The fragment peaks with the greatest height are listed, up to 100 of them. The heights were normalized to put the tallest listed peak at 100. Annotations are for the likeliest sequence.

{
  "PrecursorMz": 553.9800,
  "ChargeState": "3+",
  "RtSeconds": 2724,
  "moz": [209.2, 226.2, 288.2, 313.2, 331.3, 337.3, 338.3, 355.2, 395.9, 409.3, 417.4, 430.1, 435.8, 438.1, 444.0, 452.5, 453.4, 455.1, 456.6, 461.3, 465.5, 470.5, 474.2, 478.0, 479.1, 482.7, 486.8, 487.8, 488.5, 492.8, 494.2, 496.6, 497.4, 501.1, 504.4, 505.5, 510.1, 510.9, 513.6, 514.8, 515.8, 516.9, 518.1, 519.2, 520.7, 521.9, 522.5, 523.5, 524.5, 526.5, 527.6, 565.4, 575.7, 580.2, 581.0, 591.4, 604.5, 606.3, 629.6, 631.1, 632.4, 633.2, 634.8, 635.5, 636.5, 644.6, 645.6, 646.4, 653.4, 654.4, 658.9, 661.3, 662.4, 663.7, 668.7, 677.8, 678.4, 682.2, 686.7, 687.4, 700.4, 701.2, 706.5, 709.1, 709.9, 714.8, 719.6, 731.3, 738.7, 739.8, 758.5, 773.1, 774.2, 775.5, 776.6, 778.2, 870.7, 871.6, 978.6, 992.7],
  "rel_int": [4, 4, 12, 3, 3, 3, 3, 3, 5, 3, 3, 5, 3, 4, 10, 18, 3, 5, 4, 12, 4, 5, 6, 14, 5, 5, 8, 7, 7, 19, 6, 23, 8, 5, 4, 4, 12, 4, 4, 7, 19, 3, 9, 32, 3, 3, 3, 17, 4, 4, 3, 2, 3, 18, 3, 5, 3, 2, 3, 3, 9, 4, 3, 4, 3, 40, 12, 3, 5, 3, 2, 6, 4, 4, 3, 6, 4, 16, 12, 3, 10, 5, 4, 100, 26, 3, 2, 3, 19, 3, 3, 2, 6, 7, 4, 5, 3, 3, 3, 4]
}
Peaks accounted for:
331.3	y3+
632.4	y6+
478.0	y9++
682.2	y13++
738.7	y14++
492.8	y14+++
355.2	b4+
591.4	b6+
644.6	y12-H2O++
444.0	b13+++ or y4+
Candidate: AIIGHVDHGKSTLVGR
Match confidence: confident, 99%
Calculated mass: 1658.9216 Da
Backbone bonds with an ion: 7 of 15
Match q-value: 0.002
Precursor neutral mass: 1658.918 Da
Specificity: one end was not made by the enzyme

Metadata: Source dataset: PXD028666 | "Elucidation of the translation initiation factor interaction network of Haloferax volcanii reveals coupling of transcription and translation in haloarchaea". Sampled organism(s): Haloferax volcanii. Proteolytic enzyme: trypsin. MS/MS on LTQ Orbitrap Velos, fragmentation by CID. Fragments were measured at unit resolution, so match them within 0.5 m/z.